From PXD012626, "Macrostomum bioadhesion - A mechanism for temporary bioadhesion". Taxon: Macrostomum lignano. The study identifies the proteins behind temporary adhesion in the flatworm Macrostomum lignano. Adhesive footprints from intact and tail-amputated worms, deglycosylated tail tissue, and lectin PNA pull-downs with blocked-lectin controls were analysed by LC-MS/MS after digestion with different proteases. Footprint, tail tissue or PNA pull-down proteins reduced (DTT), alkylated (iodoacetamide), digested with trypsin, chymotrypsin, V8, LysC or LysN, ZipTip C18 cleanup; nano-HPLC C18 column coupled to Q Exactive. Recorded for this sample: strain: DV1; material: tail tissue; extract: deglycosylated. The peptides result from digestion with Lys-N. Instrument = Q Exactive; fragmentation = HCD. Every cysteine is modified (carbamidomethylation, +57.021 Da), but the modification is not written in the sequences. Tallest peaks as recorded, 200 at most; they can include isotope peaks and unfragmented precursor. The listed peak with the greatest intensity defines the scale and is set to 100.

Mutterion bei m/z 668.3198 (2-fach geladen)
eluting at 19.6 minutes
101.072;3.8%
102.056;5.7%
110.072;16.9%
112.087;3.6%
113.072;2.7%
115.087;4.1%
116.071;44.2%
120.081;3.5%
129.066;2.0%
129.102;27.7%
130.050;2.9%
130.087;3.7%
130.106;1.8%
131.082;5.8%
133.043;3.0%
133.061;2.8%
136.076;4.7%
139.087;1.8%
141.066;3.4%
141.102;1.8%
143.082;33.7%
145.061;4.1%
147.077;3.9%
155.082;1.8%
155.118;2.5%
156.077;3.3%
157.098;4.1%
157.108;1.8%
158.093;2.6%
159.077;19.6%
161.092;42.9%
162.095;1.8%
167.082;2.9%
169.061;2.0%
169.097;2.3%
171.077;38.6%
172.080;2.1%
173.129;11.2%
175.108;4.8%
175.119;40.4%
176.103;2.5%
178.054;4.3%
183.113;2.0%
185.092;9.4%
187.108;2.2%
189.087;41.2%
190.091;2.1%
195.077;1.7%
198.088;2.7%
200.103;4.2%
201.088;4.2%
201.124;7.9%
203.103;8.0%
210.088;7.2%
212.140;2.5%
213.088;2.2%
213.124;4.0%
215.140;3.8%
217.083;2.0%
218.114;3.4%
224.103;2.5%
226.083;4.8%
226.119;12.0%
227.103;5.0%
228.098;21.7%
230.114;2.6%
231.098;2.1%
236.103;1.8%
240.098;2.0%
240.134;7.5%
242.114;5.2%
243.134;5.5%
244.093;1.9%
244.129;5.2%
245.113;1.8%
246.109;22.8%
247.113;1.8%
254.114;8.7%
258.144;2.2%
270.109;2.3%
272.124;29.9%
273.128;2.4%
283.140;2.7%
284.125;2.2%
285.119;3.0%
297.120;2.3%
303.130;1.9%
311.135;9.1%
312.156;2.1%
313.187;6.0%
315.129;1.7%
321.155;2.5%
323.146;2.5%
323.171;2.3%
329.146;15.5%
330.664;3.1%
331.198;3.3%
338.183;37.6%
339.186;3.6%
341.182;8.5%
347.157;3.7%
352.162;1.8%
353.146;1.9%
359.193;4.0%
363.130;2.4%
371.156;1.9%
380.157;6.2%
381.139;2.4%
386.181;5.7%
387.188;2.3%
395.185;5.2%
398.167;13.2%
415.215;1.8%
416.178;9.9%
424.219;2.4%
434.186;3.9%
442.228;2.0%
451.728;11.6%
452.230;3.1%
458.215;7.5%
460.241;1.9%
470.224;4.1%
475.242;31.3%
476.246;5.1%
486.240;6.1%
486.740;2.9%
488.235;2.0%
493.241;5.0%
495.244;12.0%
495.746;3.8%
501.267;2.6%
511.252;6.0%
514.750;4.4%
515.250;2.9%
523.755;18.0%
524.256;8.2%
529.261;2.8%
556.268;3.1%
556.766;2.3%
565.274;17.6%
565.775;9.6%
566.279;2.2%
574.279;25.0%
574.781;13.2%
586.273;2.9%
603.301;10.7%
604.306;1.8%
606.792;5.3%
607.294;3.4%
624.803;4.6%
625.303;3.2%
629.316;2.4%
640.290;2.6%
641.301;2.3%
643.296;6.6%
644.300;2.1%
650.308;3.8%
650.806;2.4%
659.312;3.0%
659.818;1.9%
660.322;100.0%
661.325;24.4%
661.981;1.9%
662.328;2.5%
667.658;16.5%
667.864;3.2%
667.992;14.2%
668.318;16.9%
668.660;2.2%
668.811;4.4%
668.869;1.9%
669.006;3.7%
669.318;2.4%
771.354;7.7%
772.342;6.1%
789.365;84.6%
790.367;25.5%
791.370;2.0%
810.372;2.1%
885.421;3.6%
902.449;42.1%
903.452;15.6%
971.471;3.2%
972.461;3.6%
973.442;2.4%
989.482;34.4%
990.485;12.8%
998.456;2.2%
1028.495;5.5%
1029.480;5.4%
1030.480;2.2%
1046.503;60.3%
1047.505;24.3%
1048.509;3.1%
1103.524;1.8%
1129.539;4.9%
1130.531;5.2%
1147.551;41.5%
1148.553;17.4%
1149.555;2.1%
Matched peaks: 175.119 y1; 338.183 y2; 475.242 y3; 603.301 y4; 660.322 y5; 789.365 y6; 395.185 y6^2+; 902.449 y7; 451.728 y7^2+; 989.482 y8; 495.244 y8^2+; 1046.503 y9; 523.755 y9^2+; 1147.551 y10; 574.279 y10^2+; 624.803 y11^2+; 189.087 b2; 347.157 b4; 434.186 b5; 998.456 b10; 157.108 y1-H2O; 158.093 y1-NH3; 321.155 y2-NH3; 458.215 y3-NH3; 586.273 y4-NH3; 643.296 y5-NH3; 771.354 y6-H2O; 772.342 y6-NH3; 386.181 y6-H2O^2+; 885.421 y7-NH3; 971.471 y8-H2O; 972.461 y8-NH3; 486.240 y8-H2O^2+; 1028.495 y9-H2O; 1029.480 y9-NH3; 514.750 y9-H2O^2+; 1129.539 y10-H2O; 1130.531 y10-NH3; 565.274 y10-H2O^2+; 171.077 b2-H2O; 272.124 b3-H2O; 329.146 b4-H2O; 416.178 b5-H2O; 529.261 b6-H2O; 161.092 a2; 659.312 p-H2O^2+; 668.318 p^2+; 131.082 internal TG-CO; 141.066 internal TG-H2O; 145.061 internal GS; 159.077 internal TG; 173.129 internal SL-CO; 175.108 internal TT-CO; 183.113 internal SL-H2O; 185.092 internal TT-H2O; 201.124 internal SL; 203.103 internal TT; 215.140 internal LE-CO; 228.098 internal TGS-H2O; 240.134 internal GSL-H2O; 243.134 internal LE; 246.109 internal TGS; 258.144 internal GSL; 297.120 internal EGQ-H2O; 315.129 internal EGQ; 323.146 internal GQH; 359.193 internal TGSL; 387.188 internal GSLE; 101.072 Imm-Q; 102.056 Imm-E; 110.072 Imm-H; 112.087 Imm-R-NH3; 136.076 Imm-Y; 162.095 a2 13C; 172.080 b2-H2O 13C; 190.091 b2 13C; 247.113 internal TGS 13C; 273.128 b3-H2O 13C; 339.186 y2 13C; 452.230 y7^2+ 13C; 476.246 y3 13C; 486.740 y8-H2O^2+ 13C; 495.746 y8^2+ 13C; 515.250 y9-H2O^2+ 13C; 524.256 y9^2+ 13C; 565.775 y10-H2O^2+ 13C; 566.279 y10-H2O^2+ 13C2; 574.781 y10^2+ 13C; 604.306 y4 13C; 625.303 y11^2+ 13C; 644.300 y5-NH3 13C; 659.818 p-H2O^2+ 13C; 661.325 y5 13C; 662.328 y5 13C2; 790.367 y6 13C; 791.370 y6 13C2; 903.452 y7 13C; 990.485 y8 13C; 1030.480 y9-NH3 13C; 1047.505 y9 13C; 1048.509 y9 13C2; 1148.553 y10 13C; 1149.555 y10 13C2
Proposed sequence: STTGSLEGQHYR
Match confidence: 99%
Also possible: n/a
Modifications: none
Chemical formula: C55H86N18O21
Precursor mass error: +2.7 ppm
Explained intensity: 74%
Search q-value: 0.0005
Termini: one end was not made by the enzyme